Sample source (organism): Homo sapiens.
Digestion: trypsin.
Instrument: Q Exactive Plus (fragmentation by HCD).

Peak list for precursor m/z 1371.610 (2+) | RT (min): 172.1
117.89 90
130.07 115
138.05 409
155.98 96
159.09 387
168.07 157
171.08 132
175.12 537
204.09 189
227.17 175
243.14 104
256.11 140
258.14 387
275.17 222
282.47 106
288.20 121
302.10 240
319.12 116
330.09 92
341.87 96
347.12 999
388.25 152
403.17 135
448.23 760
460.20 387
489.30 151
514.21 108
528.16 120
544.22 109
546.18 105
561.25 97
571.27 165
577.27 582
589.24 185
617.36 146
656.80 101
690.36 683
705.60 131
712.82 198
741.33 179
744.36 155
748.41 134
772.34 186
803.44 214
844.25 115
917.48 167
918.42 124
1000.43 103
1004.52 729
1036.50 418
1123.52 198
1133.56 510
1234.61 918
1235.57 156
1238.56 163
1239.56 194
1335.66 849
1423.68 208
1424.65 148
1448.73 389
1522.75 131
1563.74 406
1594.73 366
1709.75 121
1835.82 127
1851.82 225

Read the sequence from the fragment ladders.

Precursor m/z 1371.610, charge 2+, neutral mass 2741.205 Da.

The y ladder begins at 19.018 (water plus a proton) and is read from the C-terminus:
y1 175.12: +156.10 = R
y2 288.20: +113.08 = L/I
y3 448.23: +160.03 = C(+57.02)
y4 577.27: +129.04 = E
y5 690.36: +113.09 = L/I
y6 803.44: +113.08 = L/I
y7 917.48: +114.04 = N
y8 1004.52: +87.04 = S
y9 1133.56: +129.04 = E
y10 1234.61: +101.05 = T
y11 1335.66: +101.05 = T
y12 1448.73: +113.07 = L/I
y13 1563.74: +115.01 = D
Remainder from the last y ion to MH+: 1178.47 = a gap, not read here

b series, read from the N-terminus, starting from a proton (1.007):
b2 347.12: +346.11 = a mass that would fit C(+57.02) + W
b3 460.20: +113.08 = L/I
b4 589.24: +129.04 = E

Joining the ladders at b 589.24 and y 1563.74: 590.24 = a gap, not read here

Sequence with mass gaps: <346.11>LE<590.24>DLTTESNLLEC(+57.02)LR. L stands for leucine or isoleucine, which have the same mass.

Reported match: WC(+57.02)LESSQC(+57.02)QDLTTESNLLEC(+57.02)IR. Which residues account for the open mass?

WC(+57.02) accounts for the 346.11 gap (calc. 346.110).
SSQC(+57.02)Q accounts for the 590.24 gap (calc. 590.212).
Calculated mass 2741.210 Da; observed 2741.205 Da.

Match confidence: 99%
Ion assignments:
mz,ion
175.12,y1
288.20,y2
448.23,y3
577.27,y4
690.36,y5
803.44,y6
917.48,y7
1004.52,y8
1133.56,y9
1234.61,y10
1335.66,y11
1448.73,y12
1563.74,y13
347.12,b2
460.20,b3
589.24,b4
319.12,a2
561.25,a4
227.17,int(LL)
159.09,W immonium